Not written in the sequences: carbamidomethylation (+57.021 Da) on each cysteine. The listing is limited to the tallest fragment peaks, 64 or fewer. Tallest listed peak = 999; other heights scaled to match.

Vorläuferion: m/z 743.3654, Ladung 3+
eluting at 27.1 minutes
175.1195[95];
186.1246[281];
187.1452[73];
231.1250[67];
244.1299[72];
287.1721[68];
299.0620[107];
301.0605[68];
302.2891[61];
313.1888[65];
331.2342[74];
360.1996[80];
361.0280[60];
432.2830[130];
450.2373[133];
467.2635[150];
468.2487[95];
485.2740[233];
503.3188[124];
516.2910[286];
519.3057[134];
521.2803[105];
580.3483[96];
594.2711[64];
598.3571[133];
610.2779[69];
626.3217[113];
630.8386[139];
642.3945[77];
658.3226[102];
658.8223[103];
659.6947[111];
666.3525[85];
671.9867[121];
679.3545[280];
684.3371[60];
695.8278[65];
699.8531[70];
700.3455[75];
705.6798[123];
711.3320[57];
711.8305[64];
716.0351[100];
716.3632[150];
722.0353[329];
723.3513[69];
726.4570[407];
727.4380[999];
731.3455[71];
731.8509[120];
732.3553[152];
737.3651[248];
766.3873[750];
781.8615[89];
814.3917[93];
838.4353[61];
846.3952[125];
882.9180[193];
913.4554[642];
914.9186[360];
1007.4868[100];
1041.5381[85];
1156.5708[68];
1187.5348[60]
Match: LTGKHETASM[Oxidation]DKFSYGVANR
Certainty: 99%
Also possible: nothing close
Formula: C95H150N28O32S
Calculated monoisotopic mass: 2227.0692 Da
Precursor error: +2.3 ppm
Share of listed intensity explained: 57%
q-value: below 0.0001
Organism: Ectocarpus siliculosus
Precursor neutral mass: 2227.074 Da
Residues whose order the peaks leave open: L1-T2, G3-K4, S9-M10, G16-V17, A18-N19
Ion assignments:
175.1195[95] = y1;
186.1246[281] = GK internal;
187.1452[73] = a2;
231.1250[67] = n/a;
244.1299[72] = DK internal;
287.1721[68] = TGK internal;
299.0620[107] = n/a;
301.0605[68] = n/a;
302.2891[61] = n/a;
313.1888[65] = n/a;
331.2342[74] = n/a;
360.1996[80] = y3;
361.0280[60] = n/a;
432.2830[130] = n/a;
450.2373[133] = n/a;
467.2635[150] = n/a;
468.2487[95] = n/a;
485.2740[233] = n/a;
503.3188[124] = n/a;
516.2910[286] = y5;
519.3057[134] = b5-H2O;
521.2803[105] = y9++;
580.3483[96] = n/a;
594.2711[64] = b11++;
598.3571[133] = n/a;
610.2779[69] = n/a;
626.3217[113] = n/a;
630.8386[139] = n/a;
642.3945[77] = n/a;
658.3226[102] = b12++;
658.8223[103] = b12++ isotope;
659.6947[111] = n/a;
666.3525[85] = b6;
671.9867[121] = y18+++;
679.3545[280] = y6;
684.3371[60] = n/a;
695.8278[65] = y12++;
699.8531[70] = n/a;
700.3455[75] = n/a;
705.6798[123] = n/a;
711.3320[57] = n/a;
711.8305[64] = n/a;
716.0351[100] = n/a;
716.3632[150] = n/a;
722.0353[329] = parent-CH4SO+++;
723.3513[69] = b13-NH3++;
726.4570[407] = n/a;
727.4380[999] = n/a;
731.3455[71] = y13++;
731.8509[120] = b13++;
732.3553[152] = b13++ isotope;
737.3651[248] = parent-H2O+++;
766.3873[750] = y7;
781.8615[89] = y14++;
814.3917[93] = y15-CH4SO++;
838.4353[61] = b8;
846.3952[125] = y15++;
882.9180[193] = y16-CH4SO++;
913.4554[642] = y8;
914.9186[360] = y16++;
1007.4868[100] = y18++;
1041.5381[85] = y9;
1156.5708[68] = y10;
1187.5348[60] = b11

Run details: The sample was obtained from Ectocarpus siliculosus. Conditions of this sample: strain: Ec32; material: histones from isolated nuclei; extract: acid-extracted histones, SDS-PAGE gel band, protease digest. The digestion used trypsin. Fragment spectra were generated by HCD and measured on Q Exactive HF-X.